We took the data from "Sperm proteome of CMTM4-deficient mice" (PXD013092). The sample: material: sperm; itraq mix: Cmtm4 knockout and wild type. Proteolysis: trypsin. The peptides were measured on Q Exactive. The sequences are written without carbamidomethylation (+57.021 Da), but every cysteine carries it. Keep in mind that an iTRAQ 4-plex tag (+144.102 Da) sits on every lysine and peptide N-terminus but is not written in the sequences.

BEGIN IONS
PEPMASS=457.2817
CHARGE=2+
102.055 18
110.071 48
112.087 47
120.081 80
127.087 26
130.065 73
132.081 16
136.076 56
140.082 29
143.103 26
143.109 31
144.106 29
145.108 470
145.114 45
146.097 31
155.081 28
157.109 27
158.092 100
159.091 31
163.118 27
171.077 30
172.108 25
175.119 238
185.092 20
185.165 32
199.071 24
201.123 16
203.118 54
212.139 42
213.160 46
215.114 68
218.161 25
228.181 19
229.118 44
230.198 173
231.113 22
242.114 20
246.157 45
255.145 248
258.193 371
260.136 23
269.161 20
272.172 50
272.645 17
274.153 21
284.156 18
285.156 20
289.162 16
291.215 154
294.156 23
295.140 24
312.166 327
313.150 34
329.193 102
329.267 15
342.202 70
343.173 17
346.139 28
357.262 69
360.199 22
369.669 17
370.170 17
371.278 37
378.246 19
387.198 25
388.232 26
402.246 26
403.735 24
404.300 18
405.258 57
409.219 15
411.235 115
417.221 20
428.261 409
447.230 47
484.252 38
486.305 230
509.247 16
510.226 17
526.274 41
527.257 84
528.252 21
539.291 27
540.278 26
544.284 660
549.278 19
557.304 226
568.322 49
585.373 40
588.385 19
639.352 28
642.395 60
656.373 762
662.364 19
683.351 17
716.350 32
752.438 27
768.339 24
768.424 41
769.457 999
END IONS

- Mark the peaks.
  E immonium at 102.055, R-NH3 immonium at 112.087, internal-GP-CO at 127.087, tag ion at 145.108, internal-GP at 155.081, y1-H2O at 157.109, y1-NH3 at 158.092, y1 at 175.119, internal-VE-CO at 201.123, internal-VE at 229.118, a1 at 230.198, y2-NH3 at 255.145, b1 at 258.193, y2 at 272.172, y3-NH3 at 312.166, y3 at 329.193, a2 at 329.267, b2 at 357.262, y4-NH3 at 411.235, y4 at 428.261, b3 at 486.305, y5-H2O at 539.291, y5-NH3 at 540.278, y5 at 557.304, b4 at 585.373, y6-NH3 at 639.352, b5 at 642.395, y6 at 656.373

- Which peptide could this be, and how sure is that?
  IVEVGPR - firm

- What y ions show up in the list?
  y1, y2, y3, y4, y5 and y6.